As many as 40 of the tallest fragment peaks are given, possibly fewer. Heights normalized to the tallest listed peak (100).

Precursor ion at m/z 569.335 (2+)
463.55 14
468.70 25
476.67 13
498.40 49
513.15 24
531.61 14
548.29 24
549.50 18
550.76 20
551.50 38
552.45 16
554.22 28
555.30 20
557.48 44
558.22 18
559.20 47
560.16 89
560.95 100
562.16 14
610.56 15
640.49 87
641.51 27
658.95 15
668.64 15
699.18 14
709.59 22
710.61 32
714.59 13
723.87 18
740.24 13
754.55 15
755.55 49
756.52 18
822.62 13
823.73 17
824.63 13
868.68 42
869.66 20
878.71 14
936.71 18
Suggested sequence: IGVLDPSLAPR
Reliability: fairly high, 90%
Modified residues: none
Calculated mass: 1136.6554 Da
Matched intensity: 37%
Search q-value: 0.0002
Measured neutral mass: 1136.655 Da
Order not shown by the fragments: G2-V3, P6-R11
Labelled peaks: 498.40 [b(5)]; 513.15 [y(10)^2]; 560.16 [parent-H2O^2]; 640.49 [y(6)]; 641.51 [y(6) iso1]; 755.55 [y(7)]; 756.52 [y(7) iso1]; 868.68 [y(8)]; 869.66 [y(8) iso1]

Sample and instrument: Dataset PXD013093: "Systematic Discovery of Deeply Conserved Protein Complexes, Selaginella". The sample was prepared from Selaginella moellendorffii. Experimental condition: run type: fraction series; material: green tissue; extract: native protein extract, size exclusion chromatography; fraction: SEC fraction 06. The protein sample was treated with trypsin for digestion. Instrument for these spectra: Orbitrap Fusion Lumos. Expect fragment mass errors of up to 0.5 m/z.